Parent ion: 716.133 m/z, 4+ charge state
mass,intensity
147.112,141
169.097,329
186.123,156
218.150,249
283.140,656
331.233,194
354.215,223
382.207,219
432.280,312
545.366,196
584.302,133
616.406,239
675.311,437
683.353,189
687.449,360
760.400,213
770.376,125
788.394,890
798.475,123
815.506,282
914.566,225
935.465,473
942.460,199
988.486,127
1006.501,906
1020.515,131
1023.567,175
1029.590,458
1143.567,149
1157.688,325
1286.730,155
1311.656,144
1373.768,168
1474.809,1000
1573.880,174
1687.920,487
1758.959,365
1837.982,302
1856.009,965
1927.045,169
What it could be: {"KLGESC(+57.02)LFAPANVTSEKDVQAALTLAK": "99%"}
Formula: C125H209N33O41S; Calculated monoisotopic mass: 2860.5004 Da; Intensity explained: 80%; Bonds covered: 19 of 26; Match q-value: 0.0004; Taxon: Cricetulus griseus; Measured neutral mass: 2860.503 Da
Fragment assignments: [(147.112, "y1"), (169.097, "internal AP"), (218.150, "y2"), (283.140, "internal PAN"), (331.233, "y3"), (382.207, "internal PANV"), (432.280, "y4"), (545.366, "y5"), (616.406, "y6"), (675.311, "b6"), (760.400, "a7"), (788.394, "b7"), (798.475, "y8-NH3"), (914.566, "y9"), (935.465, "b8"), (988.486, "b9-H2O"), (1006.501, "b9"), (1029.590, "y10"), (1157.688, "y11"), (1286.730, "y12"), (1373.768, "y13"), (1474.809, "y14"), (1573.880, "y15"), (1687.920, "y16"), (1758.959, "y17"), (1856.009, "y18"), (1927.045, "y19")]

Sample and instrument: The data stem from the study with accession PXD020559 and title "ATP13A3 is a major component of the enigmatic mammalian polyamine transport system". Source species: Cricetulus griseus. Proteins were proteolysed with trypsin. The mass spectrometer was Q Exactive HF. The software merged each recognised isotope cluster into one peak at charge 1.